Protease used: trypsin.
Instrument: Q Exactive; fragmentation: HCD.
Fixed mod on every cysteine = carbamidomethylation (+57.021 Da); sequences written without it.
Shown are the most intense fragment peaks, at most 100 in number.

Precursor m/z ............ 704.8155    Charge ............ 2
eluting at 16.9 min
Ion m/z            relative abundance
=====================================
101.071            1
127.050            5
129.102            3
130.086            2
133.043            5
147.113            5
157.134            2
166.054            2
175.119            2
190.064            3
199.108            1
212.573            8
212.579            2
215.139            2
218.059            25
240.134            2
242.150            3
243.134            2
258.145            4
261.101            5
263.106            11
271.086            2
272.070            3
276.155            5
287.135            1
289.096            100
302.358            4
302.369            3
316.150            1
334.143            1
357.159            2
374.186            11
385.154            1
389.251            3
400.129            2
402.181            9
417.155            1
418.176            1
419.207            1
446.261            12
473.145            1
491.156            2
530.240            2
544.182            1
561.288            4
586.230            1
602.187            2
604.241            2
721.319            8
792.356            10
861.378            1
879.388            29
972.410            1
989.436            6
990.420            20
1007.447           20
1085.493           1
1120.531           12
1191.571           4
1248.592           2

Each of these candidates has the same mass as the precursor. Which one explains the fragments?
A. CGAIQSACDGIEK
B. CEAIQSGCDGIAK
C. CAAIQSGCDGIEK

Answer: A, CGAIQSACDGIEK. b and y ions matched to peaks: 15 for A, 2 for B and 6 for C.

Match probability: 99%
Fragment ions: y1 = 147.113, y2 = 276.155, y4 = 446.261, y5 = 561.288, y6 = 721.319, y7 = 792.356, y8 = 879.388, y9 = 1007.447, y10 = 1120.531, y11 = 1191.571, y12 = 1248.592, b2 = 218.059, b3 = 289.096, b4 = 402.181, b5 = 530.240, y1-18 = 129.102, y1-17 = 130.086, y2-18 = 258.145, y8-18 = 861.378, y9-18 = 989.436, y9-17 = 990.420, b3-18 = 271.086, a1 = 133.043, a2 = 190.064, a3 = 261.101, a4 = 374.186, int. IE-28 = 215.139, int. IQ = 242.150, int. IE = 243.134, int. QSA = 287.135, imm Q = 101.071